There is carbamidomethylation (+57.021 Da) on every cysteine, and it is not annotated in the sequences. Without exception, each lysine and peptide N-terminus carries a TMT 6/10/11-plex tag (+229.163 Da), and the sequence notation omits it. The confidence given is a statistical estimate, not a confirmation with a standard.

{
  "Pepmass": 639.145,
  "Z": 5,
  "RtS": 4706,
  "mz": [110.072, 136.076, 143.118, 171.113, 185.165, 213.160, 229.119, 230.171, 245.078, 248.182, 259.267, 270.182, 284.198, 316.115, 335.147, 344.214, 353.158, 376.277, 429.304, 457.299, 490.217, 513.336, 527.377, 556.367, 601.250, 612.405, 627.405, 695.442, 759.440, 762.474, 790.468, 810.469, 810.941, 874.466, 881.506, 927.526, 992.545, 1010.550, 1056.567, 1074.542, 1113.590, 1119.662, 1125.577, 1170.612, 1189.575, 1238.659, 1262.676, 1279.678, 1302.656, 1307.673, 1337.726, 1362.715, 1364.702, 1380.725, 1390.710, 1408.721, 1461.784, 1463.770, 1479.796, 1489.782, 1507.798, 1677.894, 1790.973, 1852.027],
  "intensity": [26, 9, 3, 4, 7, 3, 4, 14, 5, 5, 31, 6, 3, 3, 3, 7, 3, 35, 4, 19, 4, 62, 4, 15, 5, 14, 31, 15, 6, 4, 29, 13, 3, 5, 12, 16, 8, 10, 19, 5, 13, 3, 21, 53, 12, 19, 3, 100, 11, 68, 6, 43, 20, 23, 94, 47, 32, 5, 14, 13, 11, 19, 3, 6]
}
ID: NIVAYHEGGHTVIGLVLDEADM[Oxidation]VHK (secure, 99%)
Modifications: oxidation on M22; Monoisotopic mass: 3190.6851 Da; Intensity explained: 85%; Backbone bonds with an ion: 23 of 24; Source protein: ATP-dependent zinc metalloprotease FtsH (ftsH, P37476); Residues: 418-442; Precursor neutral mass: 3190.689 Da
Annotation: 376.277 [y1], 513.336 [y2], 612.405 [y3], 759.440 [y4], 874.466 [y5], 1074.542 [y7], 1189.575 [y8], 1302.656 [y9], 344.214 [b1], 457.299 [b2], 556.367 [b3], 627.405 [b4], 790.468 [b5], 927.526 [b6], 1056.567 [b7], 1113.590 [b8], 1170.612 [b9], 1307.673 [b10], 1408.721 [b11], 1507.798 [b12], 810.941 [b13 2+], 1677.894 [b14], 1790.973 [b15], 695.442 [y4-CH4SO], 810.469 [y5-CH4SO], 881.506 [y6-CH4SO], 1010.550 [y7-CH4SO], 1125.577 [y8-CH4SO], 1238.659 [y9-CH4SO], 1337.726 [y10-CH4SO], 1390.710 [b11-H2O], 1489.782 [b12-H2O], 429.304 [a2], 762.474 [a5], 1279.678 [a10], 1380.725 [a11], 1479.796 [a12], 143.118 [int VA-CO], 171.113 [int VA], 185.165 [int IV-CO], 213.160 [int IV], 229.119 [int LD], 245.078 [int DE], 270.182 [int VIG], 284.198 [int IVA], 316.115 [int DEA], 353.158 [int GGHT], 110.072 [immonium H], 136.076 [immonium Y], 230.171 [intact tag]

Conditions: The analysed material came from Bacillus subtilis PY79. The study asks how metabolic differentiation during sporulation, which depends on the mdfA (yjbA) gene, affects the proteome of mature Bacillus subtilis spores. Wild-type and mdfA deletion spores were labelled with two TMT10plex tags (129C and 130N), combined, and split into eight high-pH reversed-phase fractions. Sample conditions: strain: PY79; material: mature spores; extract: high pH reversed-phase peptide fraction; fraction: 4. The protease here was trypsin. Note that the instrument was Orbitrap Fusion.